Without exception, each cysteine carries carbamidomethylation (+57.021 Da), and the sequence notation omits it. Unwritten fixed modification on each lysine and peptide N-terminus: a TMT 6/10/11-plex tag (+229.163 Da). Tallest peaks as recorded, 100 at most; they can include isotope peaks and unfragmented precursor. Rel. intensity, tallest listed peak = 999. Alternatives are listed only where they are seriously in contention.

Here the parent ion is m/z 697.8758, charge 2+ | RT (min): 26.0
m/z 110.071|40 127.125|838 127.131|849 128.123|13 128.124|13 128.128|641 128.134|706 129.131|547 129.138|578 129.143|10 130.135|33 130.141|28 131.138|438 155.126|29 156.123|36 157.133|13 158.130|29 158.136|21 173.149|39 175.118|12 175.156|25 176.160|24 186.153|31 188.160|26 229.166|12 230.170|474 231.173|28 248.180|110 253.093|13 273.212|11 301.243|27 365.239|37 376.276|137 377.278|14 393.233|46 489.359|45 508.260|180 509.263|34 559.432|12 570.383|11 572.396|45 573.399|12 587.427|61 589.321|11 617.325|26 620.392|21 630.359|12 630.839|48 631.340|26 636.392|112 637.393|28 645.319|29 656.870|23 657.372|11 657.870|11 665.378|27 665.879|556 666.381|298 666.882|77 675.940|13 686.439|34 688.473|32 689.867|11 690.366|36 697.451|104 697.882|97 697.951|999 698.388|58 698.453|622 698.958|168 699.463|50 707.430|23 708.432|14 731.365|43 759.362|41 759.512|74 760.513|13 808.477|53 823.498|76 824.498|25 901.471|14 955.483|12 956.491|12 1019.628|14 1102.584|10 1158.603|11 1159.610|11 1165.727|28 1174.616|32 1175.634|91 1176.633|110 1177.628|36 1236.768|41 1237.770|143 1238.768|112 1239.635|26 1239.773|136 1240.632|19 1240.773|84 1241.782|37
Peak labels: 110.071 = immonium H; 127.125 = reporter; 127.131 = reporter; 128.123 = reporter; 128.124 = reporter; 128.128 = reporter; 128.134 = reporter; 129.131 = reporter; 129.138 = reporter; 129.143 = reporter; 130.135 = reporter; 130.141 = reporter; 131.138 = reporter; 230.170 = tag ion; 231.173 = tag ion iso1; 365.239 = a1; 376.276 = y1; 377.278 = y1 iso1; 393.233 = b1; 489.359 = y2; 508.260 = b2; 509.263 = b2 iso1; 572.396 = y3-CH4SO; 573.399 = y3-CH4SO iso1; 617.325 = a3; 636.392 = y3; 637.393 = y3 iso1; 645.319 = b3; 665.879 = p-CH4SO 2+; 666.381 = p-CH4SO 2+ iso1; 666.882 = p-CH4SO 2+ iso2; 686.439 = y4-CH4SO; 697.882 = p 2+; 698.388 = p 2+ iso1; 731.365 = a4; 759.362 = b4; 823.498 = y5-CH4SO; 824.498 = y5-CH4SO iso1; 955.483 = b6-CH4SO; 956.491 = b6-CH4SO iso1
Peptide matches:
1) YDHNM[Oxidation]LK, very high
PTMs: oxidation on M5
Elemental formula: C56[13C]8H101N13[15N]2O17S
Calculated monoisotopic mass: 1393.7430 Da
Precursor error: -4.2 ppm
Bonds covered: 6 of 6

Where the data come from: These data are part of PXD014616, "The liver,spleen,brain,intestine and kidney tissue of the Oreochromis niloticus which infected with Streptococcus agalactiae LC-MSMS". The sample was obtained from Oreochromis niloticus niloticus. For digestion, trypsin was used. How were the spectra acquired? On Q Exactive, using HCD.